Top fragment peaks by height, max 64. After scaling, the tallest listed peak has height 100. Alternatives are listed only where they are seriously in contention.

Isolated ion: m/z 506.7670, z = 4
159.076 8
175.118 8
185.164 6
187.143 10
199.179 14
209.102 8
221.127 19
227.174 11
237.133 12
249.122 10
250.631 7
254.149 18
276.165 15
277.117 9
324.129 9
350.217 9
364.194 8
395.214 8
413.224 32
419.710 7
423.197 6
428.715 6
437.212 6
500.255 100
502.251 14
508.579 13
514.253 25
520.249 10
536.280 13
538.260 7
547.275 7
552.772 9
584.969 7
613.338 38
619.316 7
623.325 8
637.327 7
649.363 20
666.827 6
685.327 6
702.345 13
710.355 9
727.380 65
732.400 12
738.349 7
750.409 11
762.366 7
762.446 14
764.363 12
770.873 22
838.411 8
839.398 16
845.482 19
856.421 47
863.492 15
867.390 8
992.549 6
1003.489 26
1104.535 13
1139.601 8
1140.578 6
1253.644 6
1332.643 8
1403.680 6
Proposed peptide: GTLLVHADLTFENLSHTR (high, 99%)
PTMs: none
Formula: C89H142N26O28
Monoisotopic mass: 2023.0487 Da
Matched intensity: 75%
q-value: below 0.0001
Precursor neutral mass: 2023.039 Da
Stretches of unproven order: G1-T2, D8-L9
Fragment annotation: 175.12 is y1 | 276.17 is y2 | 413.22 is y3 | 500.26 is y4 | 250.63 is y4²⁺ | 613.34 is y5 | 727.38 is y6 | 364.19 is y6²⁺ | 856.42 is y7 | 428.72 is y7²⁺ | 1003.49 is y8 | 502.25 is y8²⁺ | 1104.54 is y9 | 552.77 is y9²⁺ | 1332.64 is y11 | 666.83 is y11²⁺ | 1403.68 is y12 | 702.35 is y12²⁺ | 770.87 is y13²⁺ | 514.25 is y13³⁺ | 547.28 is y14³⁺ | 584.97 is y15³⁺ | 159.08 is b2 | 395.21 is y3-H2O | 710.36 is y6-NH3 | 838.41 is y7-H2O | 839.40 is y7-NH3 | 419.71 is y7-H2O²⁺ | 762.37 is y13-NH3²⁺ | 254.15 is b3-H2O | 199.18 is int. LL-CO | 209.10 is int. HA | 221.13 is int. TF-CO | 227.17 is int. LL | 237.13 is int. VH | 249.12 is int. TF | 277.12 is int. FE | 324.13 is int. HAD | 350.22 is int. LVH | 423.20 is int. VHAD | 437.21 is int. HADL

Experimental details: Proteolysis: trypsin. Mass spectrometer: Orbitrap Fusion Lumos. Fragmentation method: HCD.